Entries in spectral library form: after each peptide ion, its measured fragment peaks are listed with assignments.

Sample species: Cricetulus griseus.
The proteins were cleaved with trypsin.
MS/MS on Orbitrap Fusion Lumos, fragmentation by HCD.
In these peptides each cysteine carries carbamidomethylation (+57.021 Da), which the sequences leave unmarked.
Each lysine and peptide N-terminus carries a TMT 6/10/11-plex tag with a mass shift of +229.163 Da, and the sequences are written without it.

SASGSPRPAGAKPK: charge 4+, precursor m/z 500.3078
155.126 ... 40
158.093 ... 42
159.133 ... 42
173.149 ... 74
175.119 ... 179
178.256 ... 71
178.263 ... 379
186.153 ... 57
188.160 ... 39
193.634 ... 86
212.139 ... 51
230.170 ... 748 cleaved tag
237.135 ... 165
241.988 ... 33
246.156 ... 54
248.181 ... 191
250.988 ... 71
289.208 ... 55 a1
317.203 ... 245 b1
356.876 ... 70
359.241 ... 98
376.276 ... 112 y1
388.240 ... 49 b2
401.763 ... 52
409.222 ... 42
422.745 ... 80
423.568 ... 85
436.743 ... 189 b7^2
447.563 ... 171
460.635 ... 68 y9^3
464.957 ... 235
472.352 ... 48
473.329 ... 351 y2
473.957 ... 69
474.952 ... 34
475.272 ... 77 b3
479.826 ... 210 y5^2
480.918 ... 33
486.325 ... 47 internal GAK
488.283 ... 89
492.805 ... 37
493.054 ... 57
496.056 ... 61 prec-NH3^4
504.914 ... 222
509.301 ... 39 b12^3
515.345 ... 158 y6^2
532.294 ... 180 b4
538.596 ... 61
547.655 ... 36
547.928 ... 110
547.989 ... 42
561.343 ... 36 y13^3
561.940 ... 35
563.872 ... 598 y7^2
590.353 ... 138
591.331 ... 165 a5
593.332 ... 33
599.357 ... 33
601.315 ... 50 b5-H2O
608.360 ... 59
609.027 ... 104
614.033 ... 210
614.367 ... 595
615.369 ... 1000
615.967 ... 42
619.325 ... 409 b5
633.409 ... 55 y8-NH3^2
635.360 ... 42
654.415 ... 110 internal PAGAK
660.331 ... 150
662.330 ... 39
670.880 ... 143
671.932 ... 55
672.884 ... 154
672.937 ... 71
681.937 ... 65 y9-NH3^2
715.395 ... 43
733.405 ... 81
741.851 ... 82
748.353 ... 76
756.866 ... 36
785.368 ... 45
806.465 ... 50
806.965 ... 62
807.967 ... 81
833.976 ... 53
835.978 ... 35
836.481 ... 78
841.483 ... 87
841.983 ... 112
842.484 ... 169
844.491 ... 205
845.490 ... 289
855.453 ... 83 b7-NH3
968.611 ... 34
969.615 ... 87
971.621 ... 65
972.619 ... 77
1526.839 ... 60
1535.852 ... 70
Estimated confidence: 99%

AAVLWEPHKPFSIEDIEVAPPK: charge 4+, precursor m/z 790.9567
120.081 ... 87 imm. F
141.102 ... 53 internal AP-CO
159.092 ... 120 imm. W
169.097 ... 37 internal AP
176.160 ... 26
178.260 ... 132
201.124 ... 94 internal SI
207.124 ... 45 internal PH-CO
217.134 ... 30 internal PF-CO
229.119 ... 38 internal DI
230.170 ... 646 cleaved tag
235.119 ... 60 internal PH
237.168 ... 96 y2^2
245.129 ... 32 internal PF
248.181 ... 148
273.213 ... 30 a1
285.695 ... 304 y3^2
296.693 ... 39
301.208 ... 79 b1
313.244 ... 56
314.150 ... 37 internal PFS-H2O
330.271 ... 46
332.161 ... 52 internal PFS
358.162 ... 25 internal IED
359.250 ... 25 y1-NH3
372.245 ... 154 b2
376.277 ... 825 y1
385.743 ... 24
386.261 ... 59
413.253 ... 37
427.234 ... 27
443.318 ... 52 a3
462.269 ... 28
471.313 ... 347 b3
473.329 ... 974 y2
495.325 ... 34 internal HK
497.636 ... 51 b9^3
497.970 ... 52 b9^3 13C
523.320 ... 73
552.372 ... 56 y3-H2O
564.383 ... 30
567.320 ... 40 b8^2
570.382 ... 1000 y3
574.289 ... 35 internal PFSIE
579.343 ... 53
584.398 ... 492 b4
592.378 ... 153 internal PHK
599.022 ... 28
602.350 ... 43
608.020 ... 54 b12^3
608.354 ... 86 b12^3 13C
636.718 ... 32
640.046 ... 39
640.846 ... 178
641.419 ... 323 y4
646.049 ... 38
671.305 ... 27
683.391 ... 25
688.729 ... 50 b14^3
689.063 ... 87 b14^3 13C
689.315 ... 146 internal PFSIED
697.388 ... 33
721.406 ... 55
727.071 ... 317 b15^3
727.405 ... 853
731.952 ... 96
732.453 ... 125
740.488 ... 48 y5
742.481 ... 48 a5
745.949 ... 294 b9^2
746.451 ... 364 b9^2 13C
755.768 ... 46
761.910 ... 38
765.101 ... 74
770.475 ... 213 b5
807.779 ... 31 b17^3
808.115 ... 115
869.530 ... 30 y6
871.524 ... 65 a6
899.520 ... 591 b6
903.023 ... 36
907.501 ... 26
912.028 ... 29
931.442 ... 26
954.571 ... 25
1012.040 ... 26
1033.089 ... 40
1046.573 ... 106
1090.103 ... 146 b15^2
1090.604 ... 341 b15^2 13C
1133.634 ... 50 b8
1147.145 ... 34
1150.657 ... 54
1211.667 ... 73
1280.685 ... 95
1281.688 ... 109
1288.700 ... 27
1289.706 ... 29
1335.770 ... 24
1522.812 ... 46
Estimated confidence: 99%

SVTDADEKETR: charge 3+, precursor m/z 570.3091
158.093 ... 97 y1-NH3
173.150 ... 61
175.119 ... 384 y1
175.157 ... 36
178.258 ... 47
186.153 ... 51
188.160 ... 43
217.082 ... 34 internal TD
230.171 ... 664 cleaved tag
232.141 ... 55
248.181 ... 229
259.140 ... 97 y2-NH3
276.167 ... 955 y2
289.208 ... 77 a1
317.203 ... 263 b1
381.738 ... 154 y4^2
388.277 ... 107 a2
405.210 ... 38 y3
416.271 ... 246 b2
437.254 ... 102 y5-H2O^2
446.259 ... 751 y5^2
487.309 ... 142 internal EK
499.309 ... 47 b3-H2O
503.773 ... 42 y6^2
508.048 ... 57
517.320 ... 123 b3
539.292 ... 843 y7^2
555.635 ... 105
560.362 ... 66
564.306 ... 103 prec-H2O^3
588.320 ... 34
588.357 ... 46 internal KET
594.670 ... 33
596.805 ... 50 y8^2
602.336 ... 45 internal DEK
614.336 ... 42 b4-H2O
616.351 ... 128 internal EKE
631.343 ... 45
632.346 ... 1000 b4
638.862 ... 124
647.329 ... 142 y9^2
652.360 ... 35
652.860 ... 255 b8^2
673.372 ... 48 internal ADEK
696.863 ... 147 y10^2
703.383 ... 397 b5
708.375 ... 39 b9-H2O^2
716.880 ... 35
717.381 ... 466 b9^2
731.376 ... 52 internal DEKE
733.384 ... 52
734.387 ... 55
736.394 ... 59
737.392 ... 110
740.379 ... 211
745.442 ... 46 y4-NH3
745.890 ... 37
753.905 ... 62
755.390 ... 33
755.889 ... 48
758.893 ... 40 b10-H2O^2
762.469 ... 47 y4
766.893 ... 36
767.389 ... 93
767.893 ... 166
768.891 ... 178
774.421 ... 36
775.898 ... 343
776.399 ... 489
777.901 ... 844
800.399 ... 31 b6-H2O
802.415 ... 98
818.410 ... 656 b6
874.484 ... 35 y5-NH3
891.511 ... 57 y5
919.453 ... 85 a7
923.457 ... 129
947.453 ... 134 b7
964.480 ... 81
989.511 ... 44 y6-NH3
1006.537 ... 35 y6
1018.488 ... 36
1077.574 ... 56 y7
1139.531 ... 32
1150.590 ... 45
1192.601 ... 73 y8
1275.628 ... 37 y9-H2O
1276.628 ... 68 y9-NH3
1279.635 ... 66
1293.649 ... 116 y9
1322.629 ... 36
1325.632 ... 55
1377.647 ... 39
1380.679 ... 31
1382.655 ... 73
1392.663 ... 106
1394.667 ... 112
1396.664 ... 111
1398.683 ... 117
1400.675 ... 225
Estimated confidence: 99%

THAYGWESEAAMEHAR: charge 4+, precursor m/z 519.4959
132.081 ... 131
136.076 ... 510 imm. Y
159.092 ... 688 imm. W
170.060 ... 79
171.076 ... 61
175.090 ... 42
175.119 ... 358 y1
178.261 ... 200
181.061 ... 41
187.087 ... 82
189.087 ... 97 internal ES-CO
192.111 ... 122 y3^2
198.632 ... 72
199.071 ... 139 internal ES-H2O
201.087 ... 50 internal EA
207.113 ... 69
209.103 ... 108 internal HA
211.639 ... 40
216.102 ... 41
216.113 ... 256 internal GW-CO
217.082 ... 177 internal ES
220.645 ... 723
221.103 ... 55
229.130 ... 40 y2-NH3
230.170 ... 200 cleaved tag
234.642 ... 663 b2^2
244.108 ... 325 internal GW
246.156 ... 252 y2
247.627 ... 62 y4-H2O^2
248.181 ... 224
249.098 ... 112 internal EH-H2O
256.163 ... 65
267.109 ... 102 internal EH
270.161 ... 307 b3^2
287.192 ... 56
288.119 ... 106 internal SEA
299.103 ... 41
303.223 ... 48 a1
310.104 ... 37
313.208 ... 42
316.130 ... 55 internal WE
322.153 ... 99 y5^2
328.114 ... 74
330.234 ... 41
331.218 ... 261 b1
337.695 ... 191
338.147 ... 46 internal EHA
351.693 ... 136 b4^2
357.672 ... 62 y6^2
366.189 ... 179 y3-NH3
373.151 ... 46 internal GWE
376.276 ... 77
380.204 ... 411 b5^2
383.216 ... 618 y3
393.191 ... 63 y7^2
398.150 ... 80 internal MEH
424.250 ... 57
440.282 ... 167 a2
450.240 ... 83
450.266 ... 93 b2-H2O
451.247 ... 87
459.245 ... 451
468.277 ... 1000 b2
469.186 ... 78 internal AMEH
473.242 ... 242 b6^2
494.248 ... 84 y4-H2O
495.232 ... 49 y4-NH3
511.319 ... 139 a3
512.230 ... 42
512.258 ... 606 y4
523.767 ... 48
537.764 ... 566 b7^2
539.315 ... 802 b3
540.224 ... 55
562.340 ... 61
572.275 ... 362 b8-H2O^2
581.280 ... 232 b8^2
603.351 ... 72
626.272 ... 59 y5-NH3
631.804 ... 45
633.377 ... 53
636.796 ... 154 b9-H2O^2
643.298 ... 812 y5
645.801 ... 96 b9^2
674.383 ... 92 a4
681.320 ... 38 b10^2
697.309 ... 58 y6-NH3
702.377 ... 381 b4
714.335 ... 681 y6
759.399 ... 630 b5
768.347 ... 40 y7-NH3
785.372 ... 540 y7
896.404 ... 52 y8-H2O
914.415 ... 162 y8
917.481 ... 99 a6
945.472 ... 185 b6
1001.447 ... 340 y9
1074.520 ... 75 b7
1112.478 ... 92 y10-H2O
1130.489 ... 175 y10
Estimated confidence: 99%

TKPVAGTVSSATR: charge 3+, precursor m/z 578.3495
155.126 ... 57
158.093 ... 84 y1-NH3
158.136 ... 37
169.134 ... 49
173.150 ... 89
175.119 ... 337 y1
175.156 ... 50
178.256 ... 55
178.262 ... 632
186.153 ... 46
188.160 ... 48
229.167 ... 45
230.170 ... 1000 cleaved tag
239.095 ... 55
248.181 ... 638
259.140 ... 124 y2-NH3
285.010 ... 89
299.062 ... 80
303.223 ... 80 a1
308.731 ... 40
330.178 ... 44 y3-NH3
330.745 ... 399
331.218 ... 148 b1
344.742 ... 294 b2^2
347.204 ... 39 y3
348.246 ... 37
355.071 ... 78
356.071 ... 109
358.230 ... 41
363.727 ... 42
372.241 ... 345
376.276 ... 173
428.805 ... 279
434.236 ... 77 y4
442.802 ... 305 b4^2
459.311 ... 44
463.307 ... 83
478.321 ... 191 b5^2
494.653 ... 36
506.832 ... 183 b6^2
512.338 ... 44
514.342 ... 56
521.268 ... 140 y5
530.351 ... 52
532.352 ... 42
533.360 ... 42
534.357 ... 85
535.342 ... 51
542.801 ... 131
543.358 ... 212
545.354 ... 47
548.351 ... 129 b7-H2O^2
557.356 ... 450 b7^2
557.671 ... 47
563.673 ... 94
569.361 ... 56
572.346 ... 171 prec-H2O^3
587.372 ... 100
592.891 ... 58
597.885 ... 40 b8-H2O^2
606.890 ... 247 b8^2
614.313 ... 243
620.337 ... 119 y6
641.401 ... 141 b9-H2O^2
650.406 ... 205 b9^2
684.917 ... 163 b10-H2O^2
688.478 ... 40 b2
693.922 ... 76 b10^2
701.915 ... 134 y12^2
720.434 ... 98 b11-H2O^2
721.383 ... 69 y7
752.440 ... 141
766.446 ... 52
767.947 ... 67
778.405 ... 278 y8
778.953 ... 38
779.954 ... 59
780.455 ... 84
783.418 ... 38
787.957 ... 245
788.459 ... 429
788.958 ... 537
789.961 ... 708
831.433 ... 38 y9-H2O
849.442 ... 320 y9
948.510 ... 76 y10
997.597 ... 71
999.597 ... 67
1001.537 ... 53
1001.606 ... 53
1027.553 ... 75 y11-H2O
1045.563 ... 732 y11
1244.703 ... 41
1248.705 ... 40
1349.756 ... 40
1416.780 ... 100
1418.787 ... 115
1420.783 ... 108
1422.800 ... 125
1424.793 ... 154
Estimated confidence: 99%